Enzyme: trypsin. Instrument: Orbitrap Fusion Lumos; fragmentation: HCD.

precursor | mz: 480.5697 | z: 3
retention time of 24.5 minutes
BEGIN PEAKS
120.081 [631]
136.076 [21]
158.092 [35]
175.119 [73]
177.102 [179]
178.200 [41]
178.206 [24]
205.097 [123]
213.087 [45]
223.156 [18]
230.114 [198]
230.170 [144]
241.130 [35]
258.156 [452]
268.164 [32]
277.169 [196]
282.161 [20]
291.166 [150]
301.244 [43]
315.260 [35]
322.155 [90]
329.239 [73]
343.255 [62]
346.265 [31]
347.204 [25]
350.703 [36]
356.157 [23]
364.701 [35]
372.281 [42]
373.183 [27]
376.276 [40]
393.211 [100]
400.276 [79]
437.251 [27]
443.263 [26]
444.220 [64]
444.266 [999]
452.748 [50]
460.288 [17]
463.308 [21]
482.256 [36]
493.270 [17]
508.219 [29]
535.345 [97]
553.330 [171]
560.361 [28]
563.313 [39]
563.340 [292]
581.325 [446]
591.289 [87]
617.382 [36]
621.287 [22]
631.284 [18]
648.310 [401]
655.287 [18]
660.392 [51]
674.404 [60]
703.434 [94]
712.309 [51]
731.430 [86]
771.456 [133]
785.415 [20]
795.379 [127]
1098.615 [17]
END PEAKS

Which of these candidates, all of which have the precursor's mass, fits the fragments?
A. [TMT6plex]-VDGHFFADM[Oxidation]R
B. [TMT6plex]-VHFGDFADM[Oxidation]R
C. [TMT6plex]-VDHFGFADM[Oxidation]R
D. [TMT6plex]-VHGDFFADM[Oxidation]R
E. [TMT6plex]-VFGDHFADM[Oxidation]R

[TMT6plex]-VDHFGFADM[Oxidation]R, listed as C. Compare the matched b and y ions: 8 for A, 7 for B, 12 for C, 7 for D and 7 for E.

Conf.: secure
Peaks accounted for: Imm-F at 120.081, y1-NH3 at 158.092, y1 at 175.119, int. FG-CO at 177.102, int. FG at 205.097, tag ion at 230.170, y2-CH4SO at 258.156, b3-H2O^2 at 282.161, b3^2 at 291.166, a1 at 301.244, y2 at 322.155, b1 at 329.239, b4^2 at 364.701, y3-CH4SO at 373.183, b5^2 at 393.211, y4-CH4SO at 444.220, b2 at 444.266, y4 at 508.219, a3 at 553.330, b3-H2O at 563.313, b3 at 581.325, y5-CH4SO at 591.289, y6-CH4SO at 648.310, y5 at 655.287, y6 at 712.309, b5 at 785.415, y7-CH4SO at 795.379